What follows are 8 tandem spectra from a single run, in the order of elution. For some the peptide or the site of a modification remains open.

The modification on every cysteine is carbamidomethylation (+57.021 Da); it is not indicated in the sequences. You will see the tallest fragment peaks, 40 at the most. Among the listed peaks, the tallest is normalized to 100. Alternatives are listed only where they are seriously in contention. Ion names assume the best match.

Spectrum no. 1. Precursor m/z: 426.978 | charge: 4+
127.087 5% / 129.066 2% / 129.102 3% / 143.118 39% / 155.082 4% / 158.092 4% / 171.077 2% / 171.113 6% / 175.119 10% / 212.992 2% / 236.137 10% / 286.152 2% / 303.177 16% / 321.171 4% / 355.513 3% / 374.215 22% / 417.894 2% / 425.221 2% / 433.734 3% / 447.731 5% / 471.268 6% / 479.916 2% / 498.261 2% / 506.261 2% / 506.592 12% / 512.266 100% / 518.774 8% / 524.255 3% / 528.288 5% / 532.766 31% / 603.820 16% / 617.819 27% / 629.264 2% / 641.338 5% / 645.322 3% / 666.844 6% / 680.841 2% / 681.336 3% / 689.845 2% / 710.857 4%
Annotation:
512.266	y16^3
143.118	a2
617.819	b13^2
374.215	y4
303.177	y3
236.137	y5^2
175.119	y1
171.113	b2
471.268	y5
528.288	y6
641.338	y7
127.087	internal PG-28
321.171	y7^2
155.082	internal PG
158.092	y1-17
171.077	internal P(ox)G
286.152	y3-17
129.066	internal GA
Possible sequences:
1) GLP(ox)GERGRPGAP(ox)GPAGAR	doubtful, 25%
2) GLPGERGRP(ox)GAP(ox)GPAGAR	doubtful, 10%
The fragments leave the site open.

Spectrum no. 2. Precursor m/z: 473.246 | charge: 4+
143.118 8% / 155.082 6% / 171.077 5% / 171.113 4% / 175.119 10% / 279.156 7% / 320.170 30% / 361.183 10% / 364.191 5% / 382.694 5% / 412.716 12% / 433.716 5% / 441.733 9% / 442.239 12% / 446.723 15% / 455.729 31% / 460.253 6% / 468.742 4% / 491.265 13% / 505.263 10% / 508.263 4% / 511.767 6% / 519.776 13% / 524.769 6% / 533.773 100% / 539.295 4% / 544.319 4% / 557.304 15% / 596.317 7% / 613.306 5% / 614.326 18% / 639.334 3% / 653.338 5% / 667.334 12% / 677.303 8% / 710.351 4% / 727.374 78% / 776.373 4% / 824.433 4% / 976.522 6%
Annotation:
533.773	b11^2
727.374	y7
455.729	b9^2
320.170	b6^2
614.326	y6
446.723	b9-18^2
557.304	y5
442.239	y4-18
667.334	b14^2
412.716	y8^2
361.183	y3
505.263	b10^2
175.119	y1
279.156	y5^2
596.317	y6-18
460.253	y4
155.082	internal GP
524.769	b11-18^2
364.191	y7^2
171.077	internal P(ox)G
468.742	p-18^4
710.351	y7-17
824.433	y8
539.295	y5-18
639.334	b6
Possible sequences:
1) RGPRGDP(ox)GTVGPP(ox)GPVGER	leaning, 75%

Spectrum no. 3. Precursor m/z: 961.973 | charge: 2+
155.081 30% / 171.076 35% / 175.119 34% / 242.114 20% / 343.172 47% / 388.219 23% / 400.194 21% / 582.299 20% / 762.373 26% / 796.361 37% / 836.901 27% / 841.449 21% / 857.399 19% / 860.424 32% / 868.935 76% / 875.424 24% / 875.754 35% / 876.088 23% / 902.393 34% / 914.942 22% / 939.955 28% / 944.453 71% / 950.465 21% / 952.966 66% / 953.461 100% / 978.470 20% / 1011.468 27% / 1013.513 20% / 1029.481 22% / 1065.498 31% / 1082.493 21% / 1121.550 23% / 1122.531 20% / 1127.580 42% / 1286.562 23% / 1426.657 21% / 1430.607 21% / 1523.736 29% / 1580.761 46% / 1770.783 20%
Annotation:
953.461	p-17^2
868.935	y19^2
952.966	p-18^2
343.172	b3
1580.761	y18
1127.580	y13
796.361	b8
171.076	internal P(ox)G
175.119	y1
860.424	y19-17^2
155.081	internal GP
1523.736	y17
762.373	y17^2
841.449	y9
1082.493	b12
400.194	b4
Possible sequences:
1) GERGPP(ox)GESGAAGPTGPIGSR	doubtful, 35%

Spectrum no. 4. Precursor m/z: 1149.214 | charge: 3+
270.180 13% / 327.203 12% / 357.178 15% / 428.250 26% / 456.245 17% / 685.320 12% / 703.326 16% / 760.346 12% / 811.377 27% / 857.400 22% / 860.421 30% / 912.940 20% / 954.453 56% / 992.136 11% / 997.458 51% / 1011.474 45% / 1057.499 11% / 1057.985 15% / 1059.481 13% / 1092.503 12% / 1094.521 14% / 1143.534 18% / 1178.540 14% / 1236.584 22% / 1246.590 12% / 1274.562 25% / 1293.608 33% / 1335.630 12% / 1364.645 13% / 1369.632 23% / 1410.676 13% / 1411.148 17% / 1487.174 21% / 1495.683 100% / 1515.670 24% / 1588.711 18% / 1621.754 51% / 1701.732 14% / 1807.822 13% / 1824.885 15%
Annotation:
1495.683	y33^2
954.453	y10
1621.754	y18
1011.474	y11
1293.608	y14
811.377	y18^2
428.250	a5
1236.584	y13
857.400	y9
1487.174	y33-17^2
912.940	b20^2
1143.534	p-17^3
1588.711	y35^2
456.245	b5
703.326	y7
1824.885	b20
1807.822	y20
1059.481	y35^3
270.180	b3
1364.645	y15
1092.503	y36^3
685.320	y7-18
327.203	b4
760.346	y8
1246.590	b28^2
Possible sequences:
1) GLVGEP(ox)GPAGSKGESGNKGEP(ox)GSAGPQGPPGPSGEEGK	doubtful, 35%

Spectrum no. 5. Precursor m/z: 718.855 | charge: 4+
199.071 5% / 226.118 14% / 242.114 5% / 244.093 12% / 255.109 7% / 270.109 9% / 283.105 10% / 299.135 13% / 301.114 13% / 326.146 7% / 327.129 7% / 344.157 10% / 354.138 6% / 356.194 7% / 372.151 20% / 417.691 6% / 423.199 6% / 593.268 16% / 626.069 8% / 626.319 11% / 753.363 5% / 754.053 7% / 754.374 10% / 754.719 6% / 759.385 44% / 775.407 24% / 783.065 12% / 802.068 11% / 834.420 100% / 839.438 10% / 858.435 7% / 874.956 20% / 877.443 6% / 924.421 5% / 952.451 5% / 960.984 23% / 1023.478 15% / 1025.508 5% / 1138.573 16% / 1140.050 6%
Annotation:
834.420	y28^3
759.385	y25^3
775.407	y16^2
960.984	y21^2
372.151	b5
874.956	y19^2
1138.573	y25^2
1023.478	b24^2
226.118	internal GAP
301.114	b4
299.135	internal GAP(ox)G
244.093	b3
783.065	y26^3
802.068	y27^3
344.157	a5
839.438	y18^2
283.105	b4-18
356.194	internal P(ox)GGK
354.138	b5-18
952.451	b12
242.114	internal GAP(ox)
Possible sequences:
1) GDAGAPGAP(ox)GGKGDAGAP(ox)GERGPP(ox)GLAGAP(ox)GLR	doubtful, 30%

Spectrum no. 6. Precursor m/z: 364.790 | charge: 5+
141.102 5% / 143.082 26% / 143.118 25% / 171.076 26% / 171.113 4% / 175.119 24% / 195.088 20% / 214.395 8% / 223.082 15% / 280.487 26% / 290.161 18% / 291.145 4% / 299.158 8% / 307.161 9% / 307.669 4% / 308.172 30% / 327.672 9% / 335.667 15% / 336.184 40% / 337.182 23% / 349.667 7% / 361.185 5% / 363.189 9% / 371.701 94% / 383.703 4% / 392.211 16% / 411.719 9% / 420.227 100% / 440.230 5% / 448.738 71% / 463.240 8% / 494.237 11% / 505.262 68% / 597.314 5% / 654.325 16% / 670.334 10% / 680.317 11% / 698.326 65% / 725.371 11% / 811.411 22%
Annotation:
420.227	y8^2
371.701	y7^2
448.738	y9^2
505.262	y10^2
698.326	b7
336.184	y6^2
308.172	b3
143.082	internal P(ox)G-28
280.487	y8^3
171.076	internal P(ox)G
143.118	a2
175.119	y1
337.182	y10^3
811.411	b8
195.088	internal HG
290.161	b3-18
654.325	y6-17
725.371	y7-17
680.317	b7-18
494.237	b5
670.334	a7
411.719	y8-17^2
327.672	y6-17^2
363.189	y7-17^2
299.158	y5-17^2
349.667	b7^2
440.230	y9-17^2
597.314	y5-17
361.185	y3
171.113	b2
307.669	y5^2
Possible sequences:
1) GLHGEFGLP(ox)GPAGPRGER	fairly confident, 90%

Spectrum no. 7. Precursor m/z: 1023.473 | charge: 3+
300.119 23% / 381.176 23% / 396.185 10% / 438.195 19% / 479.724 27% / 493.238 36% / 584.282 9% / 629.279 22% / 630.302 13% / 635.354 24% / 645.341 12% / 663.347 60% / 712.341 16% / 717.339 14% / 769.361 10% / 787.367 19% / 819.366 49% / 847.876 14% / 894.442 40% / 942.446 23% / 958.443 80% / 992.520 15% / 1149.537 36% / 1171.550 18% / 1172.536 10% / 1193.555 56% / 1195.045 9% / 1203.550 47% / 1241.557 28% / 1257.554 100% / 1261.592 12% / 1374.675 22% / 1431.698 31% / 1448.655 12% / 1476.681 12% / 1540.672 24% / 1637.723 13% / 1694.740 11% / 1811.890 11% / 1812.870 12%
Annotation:
1257.554	y13
958.443	y10
663.347	b8
819.366	y17^2
1203.550	y25^2
493.238	internal P(ox)GPPGA
1431.698	b16
479.724	y10^2
635.354	a8
1540.672	y16
381.176	internal PPGE
300.119	internal GEP(ox)
1374.675	b15
629.279	y13^2
847.876	y18^2
717.339	y7
1637.723	y17
630.302	y6
645.341	b8-18
1811.890	b20
1694.740	y18
584.282	internal PGPQGF
Possible sequences:
1) GLP(ox)GPPGAPGPQGFQGPPGEP(ox)GEP(ox)GASGP(ox)MGPR	doubtful, 20%
2) GLPGPP(ox)GAPGPQGFQGPPGEP(ox)GEP(ox)GASGP(ox)MGPR	doubtful, 20%
The fragments leave the site open.

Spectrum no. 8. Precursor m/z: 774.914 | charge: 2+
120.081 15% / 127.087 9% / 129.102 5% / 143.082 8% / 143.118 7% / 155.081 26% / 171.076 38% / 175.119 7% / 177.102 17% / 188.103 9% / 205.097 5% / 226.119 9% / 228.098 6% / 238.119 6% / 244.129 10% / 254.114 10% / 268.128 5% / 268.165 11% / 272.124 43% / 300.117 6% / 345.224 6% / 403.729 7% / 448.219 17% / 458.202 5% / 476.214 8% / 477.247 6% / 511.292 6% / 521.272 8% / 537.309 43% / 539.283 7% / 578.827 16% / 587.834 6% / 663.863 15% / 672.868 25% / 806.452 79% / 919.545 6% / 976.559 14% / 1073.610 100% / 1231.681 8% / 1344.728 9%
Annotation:
1073.610	y10
537.309	y10^2
272.124	internal P(ox)GT
171.076	internal P(ox)G
672.868	y13^2
448.219	a5
177.102	a2
578.827	y11-18^2
663.863	y13-18^2
120.081	immonium F
254.114	internal P(ox)GT-18
1344.728	y13
143.082	internal P(ox)G-28
476.214	b5
1231.681	y12
175.119	y1
587.834	y11^2
345.224	y3
205.097	b2
458.202	b5-18
Possible sequences:
1) GFP(ox)GTP(ox)GLP(ox)GFKGIR	tentative, 40%

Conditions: Species of origin: Homo sapiens. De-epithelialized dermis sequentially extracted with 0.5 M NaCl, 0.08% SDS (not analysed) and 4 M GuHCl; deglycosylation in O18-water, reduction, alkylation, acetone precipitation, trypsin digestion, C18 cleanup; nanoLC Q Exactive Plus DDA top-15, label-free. Proteins were proteolysed with trypsin.